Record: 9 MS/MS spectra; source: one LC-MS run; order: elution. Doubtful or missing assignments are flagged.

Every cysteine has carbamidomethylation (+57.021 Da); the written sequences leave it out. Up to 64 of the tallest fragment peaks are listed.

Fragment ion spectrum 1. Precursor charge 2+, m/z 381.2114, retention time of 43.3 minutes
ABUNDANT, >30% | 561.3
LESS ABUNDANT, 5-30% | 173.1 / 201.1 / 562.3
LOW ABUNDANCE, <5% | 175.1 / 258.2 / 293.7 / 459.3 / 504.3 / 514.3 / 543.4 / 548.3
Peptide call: SLGDITR
Certainty: about even, 50%
Also possible: SLGESIR (less likely, 25%)
More than one peptide fits the precursor and some of the fragments.
What each peak is under the best match:
m/z 173.1: a2+
m/z 175.1: y1+
m/z 201.1: b2+
m/z 504.3: y4+
m/z 561.3: y5+
m/z 562.3: y5+ isotope

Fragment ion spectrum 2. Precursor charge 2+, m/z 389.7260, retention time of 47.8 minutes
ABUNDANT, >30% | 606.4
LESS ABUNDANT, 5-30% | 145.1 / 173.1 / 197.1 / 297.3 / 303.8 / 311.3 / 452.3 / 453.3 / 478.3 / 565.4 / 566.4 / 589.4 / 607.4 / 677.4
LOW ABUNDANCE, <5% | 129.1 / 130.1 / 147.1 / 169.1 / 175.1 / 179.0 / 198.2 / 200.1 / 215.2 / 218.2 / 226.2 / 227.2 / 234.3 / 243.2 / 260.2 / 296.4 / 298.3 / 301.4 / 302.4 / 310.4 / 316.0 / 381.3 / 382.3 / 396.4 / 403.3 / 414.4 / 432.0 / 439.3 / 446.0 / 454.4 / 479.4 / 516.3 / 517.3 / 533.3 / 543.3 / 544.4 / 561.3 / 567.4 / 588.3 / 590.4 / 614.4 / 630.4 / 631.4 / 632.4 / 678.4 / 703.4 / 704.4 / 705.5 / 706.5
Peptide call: TAQLFAK
Certainty: almost certain, 99%
PTMs: none
What each peak is:
m/z 129.1: y1-H2O+
m/z 145.1: a2+
m/z 147.1: y1+
m/z 173.1: b2+
m/z 218.2: y2+
m/z 303.8: y5++
m/z 414.4: b4+
m/z 478.3: y4+
m/z 479.4: y4+ isotope
m/z 543.3: b5-H2O+
m/z 561.3: b5+
m/z 589.4: y5-NH3+
m/z 590.4: y5-NH3+ isotope
m/z 606.4: y5+
m/z 607.4: y5+ isotope
m/z 632.4: b6+
m/z 677.4: y6+
m/z 678.4: y6+ isotope

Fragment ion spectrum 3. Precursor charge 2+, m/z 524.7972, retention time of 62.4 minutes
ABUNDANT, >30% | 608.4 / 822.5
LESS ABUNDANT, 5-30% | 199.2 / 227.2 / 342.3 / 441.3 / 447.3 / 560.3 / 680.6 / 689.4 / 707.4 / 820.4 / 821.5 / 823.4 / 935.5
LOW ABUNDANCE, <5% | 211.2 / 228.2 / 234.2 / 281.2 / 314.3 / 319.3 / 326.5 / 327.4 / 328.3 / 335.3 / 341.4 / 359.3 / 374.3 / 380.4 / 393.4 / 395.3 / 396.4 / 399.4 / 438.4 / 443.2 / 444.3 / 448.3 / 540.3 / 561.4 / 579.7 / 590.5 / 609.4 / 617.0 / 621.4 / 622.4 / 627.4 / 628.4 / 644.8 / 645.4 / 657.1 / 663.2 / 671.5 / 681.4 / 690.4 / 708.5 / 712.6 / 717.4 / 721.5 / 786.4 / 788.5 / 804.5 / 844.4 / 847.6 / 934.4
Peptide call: IIDVVSSTSK
Certainty: almost certain, 99%
PTMs: none; Source protein: Uncharacterized protein (Bd2680, Q6MJT8); Residues: 548-557
What each peak is:
m/z 199.2: a2+
m/z 227.2: b2+
m/z 314.3: a3+
m/z 342.3: b3+
m/z 441.3: b4+
m/z 540.3: b5+
m/z 608.4: y6+
m/z 627.4: b6+
m/z 628.4: b6+ isotope
m/z 689.4: y7-H2O+
m/z 707.4: y7+
m/z 708.5: y7+ isotope
m/z 822.5: y8+
m/z 823.4: y8+ isotope
m/z 935.5: y9+

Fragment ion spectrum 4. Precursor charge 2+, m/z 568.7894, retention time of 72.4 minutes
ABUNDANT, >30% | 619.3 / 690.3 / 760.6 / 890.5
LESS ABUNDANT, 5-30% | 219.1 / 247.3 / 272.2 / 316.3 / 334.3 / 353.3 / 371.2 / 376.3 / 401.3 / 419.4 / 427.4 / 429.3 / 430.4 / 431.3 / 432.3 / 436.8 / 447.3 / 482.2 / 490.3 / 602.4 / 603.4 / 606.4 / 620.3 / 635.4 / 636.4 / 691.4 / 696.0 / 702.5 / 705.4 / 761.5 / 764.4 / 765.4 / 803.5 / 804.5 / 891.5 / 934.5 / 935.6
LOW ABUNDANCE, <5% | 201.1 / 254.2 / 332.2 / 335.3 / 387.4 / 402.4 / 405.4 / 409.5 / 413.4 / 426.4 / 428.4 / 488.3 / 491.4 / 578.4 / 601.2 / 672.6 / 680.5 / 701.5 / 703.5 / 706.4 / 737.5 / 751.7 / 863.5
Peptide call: VFSLAGDASNR
Certainty: almost certain, 99%
PTMs: none
What each peak is:
m/z 219.1: a2+
m/z 247.3: b2+
m/z 272.2: y2-NH3+
m/z 316.3: b3-H2O+
m/z 334.3: b3+
m/z 376.3: y3+
m/z 419.4: a4+
m/z 429.3: b4-H2O+ or y4-H2O+
m/z 447.3: y4+ or b4+
m/z 602.4: y6-NH3+
m/z 619.3: y6+
m/z 620.3: y6+ isotope
m/z 690.3: y7+
m/z 691.4: y7+ isotope
m/z 761.5: b8+
m/z 803.5: y8+
m/z 804.5: y8+ isotope
m/z 890.5: y9+
m/z 891.5: y9+ isotope
m/z 934.5: a10+

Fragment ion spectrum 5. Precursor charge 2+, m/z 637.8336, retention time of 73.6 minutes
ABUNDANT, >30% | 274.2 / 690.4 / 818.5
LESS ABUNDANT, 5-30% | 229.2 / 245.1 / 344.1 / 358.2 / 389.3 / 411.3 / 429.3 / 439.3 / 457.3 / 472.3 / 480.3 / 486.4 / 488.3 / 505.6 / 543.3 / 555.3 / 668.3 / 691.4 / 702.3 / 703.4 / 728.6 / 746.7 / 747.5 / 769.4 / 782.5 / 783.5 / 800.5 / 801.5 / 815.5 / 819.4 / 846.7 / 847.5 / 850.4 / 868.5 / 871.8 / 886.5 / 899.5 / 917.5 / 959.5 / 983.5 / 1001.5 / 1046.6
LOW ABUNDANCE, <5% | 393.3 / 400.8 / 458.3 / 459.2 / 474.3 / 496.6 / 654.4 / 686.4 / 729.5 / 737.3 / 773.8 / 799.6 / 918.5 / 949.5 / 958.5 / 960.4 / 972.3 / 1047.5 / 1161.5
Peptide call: IDEVQTTVDVR
Certainty: almost certain, 99%
PTMs: none; Source protein: Uncharacterized protein (B9G79_14625, A0A1Z3NBB4); Residues: 107-117
What each peak is:
m/z 229.2: b2+
m/z 274.2: y2+
m/z 358.2: b3+
m/z 389.3: y3+
m/z 429.3: a4+
m/z 439.3: b4-H2O+
m/z 457.3: b4+
m/z 458.3: b4+ isotope
m/z 488.3: y4+
m/z 668.3: b6-H2O+
m/z 686.4: b6+
m/z 690.4: y6+
m/z 691.4: y6+ isotope
m/z 769.4: b7-H2O+
m/z 800.5: y7-H2O+
m/z 818.5: y7+
m/z 819.4: y7+ isotope
m/z 868.5: b8-H2O+
m/z 886.5: b8+
m/z 899.5: y8-H2O+
m/z 917.5: y8+
m/z 918.5: y8+ isotope
m/z 983.5: b9-H2O+
m/z 1001.5: b9+
m/z 1046.6: y9+
m/z 1047.5: y9+ isotope
m/z 1161.5: y10+

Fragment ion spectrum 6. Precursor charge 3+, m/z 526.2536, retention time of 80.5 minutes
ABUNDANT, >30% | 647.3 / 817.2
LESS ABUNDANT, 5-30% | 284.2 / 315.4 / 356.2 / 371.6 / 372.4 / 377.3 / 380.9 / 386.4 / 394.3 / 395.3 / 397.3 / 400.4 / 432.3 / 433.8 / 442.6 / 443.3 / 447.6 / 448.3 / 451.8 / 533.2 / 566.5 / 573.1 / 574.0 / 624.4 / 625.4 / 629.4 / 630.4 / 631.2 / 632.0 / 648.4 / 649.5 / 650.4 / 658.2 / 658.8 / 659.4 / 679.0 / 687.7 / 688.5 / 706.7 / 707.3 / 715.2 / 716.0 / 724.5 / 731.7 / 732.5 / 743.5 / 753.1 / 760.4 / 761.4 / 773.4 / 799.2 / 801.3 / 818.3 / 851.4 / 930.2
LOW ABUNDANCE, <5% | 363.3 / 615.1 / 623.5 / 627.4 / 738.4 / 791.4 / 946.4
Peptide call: M(+15.99)DGHSSWLNTTALK
Certainty: almost certain, 99%
PTMs: oxidation on M1; Source protein: Predicted metal-dependent hydrolase (Bd3303, Q6MI67); Residues: 87-100
What each peak is:
m/z 380.9: y7++
m/z 400.4: b7-H2O++
m/z 432.3: y4+
m/z 533.2: y5+
m/z 629.4: y11++ or y6-H2O+
m/z 630.4: y6-NH3+
m/z 647.3: y6+
m/z 648.4: y6+ isotope
m/z 658.2: y12++
m/z 716.0: b13++
m/z 760.4: y7+
m/z 761.4: y7+ isotope
m/z 799.2: b7-H2O+
m/z 817.2: b7+
m/z 818.3: b7+ isotope
m/z 930.2: b8+
m/z 946.4: y8+

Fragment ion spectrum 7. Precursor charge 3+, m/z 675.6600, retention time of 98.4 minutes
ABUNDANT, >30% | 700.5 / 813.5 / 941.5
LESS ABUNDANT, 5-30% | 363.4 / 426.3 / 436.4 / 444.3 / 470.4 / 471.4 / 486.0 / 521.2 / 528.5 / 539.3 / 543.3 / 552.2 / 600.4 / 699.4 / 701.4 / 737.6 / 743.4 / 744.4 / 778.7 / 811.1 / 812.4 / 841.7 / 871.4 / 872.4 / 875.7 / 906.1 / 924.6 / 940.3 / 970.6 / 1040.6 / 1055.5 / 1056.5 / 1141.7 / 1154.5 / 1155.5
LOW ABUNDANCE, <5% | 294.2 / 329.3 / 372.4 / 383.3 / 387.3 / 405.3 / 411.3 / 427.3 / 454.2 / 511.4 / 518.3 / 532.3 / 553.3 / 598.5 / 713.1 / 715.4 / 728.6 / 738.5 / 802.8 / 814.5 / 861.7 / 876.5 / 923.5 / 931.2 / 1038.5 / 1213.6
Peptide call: RGDDVTVQVDQIM(+15.99)FEEK
Certainty: almost certain, 99%
PTMs: oxidation on M13; Source protein: 30S ribosomal protein S1 (B9G79_12765, A0A1Z3NA98); Residues: 342-358
What each peak is:
m/z 329.3: b3+
m/z 372.4: b7++
m/z 387.3: y3-H2O+
m/z 405.3: y3+
m/z 436.4: b8++
m/z 444.3: b4+
m/z 486.0: b9++
m/z 528.5: y8++
m/z 543.3: b5+ or b10++
m/z 552.2: y4+
m/z 553.3: y4+ isotope
m/z 699.4: y5+
m/z 715.4: a7+
m/z 737.6: b13++
m/z 743.4: b7+
m/z 744.4: b7+ isotope
m/z 811.1: b14++
m/z 812.4: y6+
m/z 871.4: b8+
m/z 872.4: b8+ isotope
m/z 875.7: b15++
m/z 940.3: b16++ or y7+
m/z 970.6: b9+
m/z 1055.5: y8+
m/z 1056.5: y8+ isotope
m/z 1154.5: y9+
m/z 1155.5: y9+ isotope
m/z 1213.6: b11+

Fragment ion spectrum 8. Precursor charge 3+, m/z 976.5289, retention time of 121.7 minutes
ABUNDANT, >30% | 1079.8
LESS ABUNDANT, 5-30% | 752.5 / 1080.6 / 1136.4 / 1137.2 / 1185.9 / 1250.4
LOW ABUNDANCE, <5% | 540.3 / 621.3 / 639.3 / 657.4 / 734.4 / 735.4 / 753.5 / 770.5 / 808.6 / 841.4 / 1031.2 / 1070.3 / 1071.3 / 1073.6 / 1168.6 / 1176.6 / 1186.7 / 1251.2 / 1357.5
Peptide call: TITLEVLPPVSTEGYTIEDRPVLQEK
Certainty: about even, 60%
What each peak is:
m/z 639.3: b6-H2O+
m/z 657.4: b6+
m/z 752.5: b7-H2O+
m/z 753.5: b7-H2O+ isotope
m/z 770.5: b7+
m/z 1079.8: y19++
m/z 1136.4: y20++
m/z 1185.9: y21++
m/z 1250.4: y22++

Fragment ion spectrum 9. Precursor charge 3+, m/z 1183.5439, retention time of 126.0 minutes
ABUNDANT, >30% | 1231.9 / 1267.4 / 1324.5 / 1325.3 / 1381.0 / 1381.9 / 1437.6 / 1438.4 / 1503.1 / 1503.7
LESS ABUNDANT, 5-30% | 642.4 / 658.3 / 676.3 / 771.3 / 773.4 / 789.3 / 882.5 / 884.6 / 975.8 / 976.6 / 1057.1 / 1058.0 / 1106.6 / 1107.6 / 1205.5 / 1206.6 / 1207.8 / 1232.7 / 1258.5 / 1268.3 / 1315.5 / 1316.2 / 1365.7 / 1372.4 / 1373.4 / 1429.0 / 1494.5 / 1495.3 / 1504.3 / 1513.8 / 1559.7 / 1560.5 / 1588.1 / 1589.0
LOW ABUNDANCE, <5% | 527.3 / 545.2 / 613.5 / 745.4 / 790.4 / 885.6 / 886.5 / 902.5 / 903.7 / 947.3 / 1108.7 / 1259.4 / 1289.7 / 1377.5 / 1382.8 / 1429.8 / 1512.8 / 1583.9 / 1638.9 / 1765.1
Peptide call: TGDTGLMILNATTFYGEGGGQSGDVGYIMHDTNR
Certainty: almost certain, 99%
PTMs: none; Source protein: Alanine--tRNA ligase (alaS, P61698); Residues: 502-535
What each peak is:
m/z 527.3: b6-H2O+
m/z 545.2: b6+
m/z 642.4: y5+
m/z 658.3: b7-H2O+
m/z 676.3: b7+
m/z 771.3: b8-H2O+
m/z 773.4: y6+
m/z 789.3: b8+
m/z 790.4: b8+ isotope
m/z 882.5: y17++
m/z 886.5: y7+
m/z 902.5: b9+
m/z 975.8: y19++
m/z 1057.1: y20++
m/z 1106.6: y9+
m/z 1107.6: y9+ isotope
m/z 1205.5: y10+
m/z 1206.6: y10+ isotope
m/z 1231.9: y23++
m/z 1258.5: y24-NH3++ or y24-H2O++
m/z 1267.4: y24++
m/z 1289.7: b13+
m/z 1315.5: y25-NH3++ or y25-H2O++
m/z 1324.5: y25++
m/z 1377.5: y12+
m/z 1381.0: y26++
m/z 1437.6: y27++
m/z 1503.1: y28++
m/z 1513.8: b30-H2O++
m/z 1559.7: y29++
m/z 1588.1: y30++

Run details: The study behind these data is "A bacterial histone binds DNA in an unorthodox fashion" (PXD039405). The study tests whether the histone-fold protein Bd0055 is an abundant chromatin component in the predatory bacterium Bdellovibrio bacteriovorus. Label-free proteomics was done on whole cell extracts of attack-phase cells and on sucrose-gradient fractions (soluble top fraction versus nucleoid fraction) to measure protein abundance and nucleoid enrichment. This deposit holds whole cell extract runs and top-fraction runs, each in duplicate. Conditions of this sample: organism: Bdellovibrio bacteriovorus; material: cells; extract: sucrose gradient top fraction (soluble cytosolic proteins); method: LTQ Orbitrap Velos, CID, 120 min stepped gradient. Digestion was done with trypsin. MS2 fragmentation method: CID. Fragment tolerance: 0.5 m/z.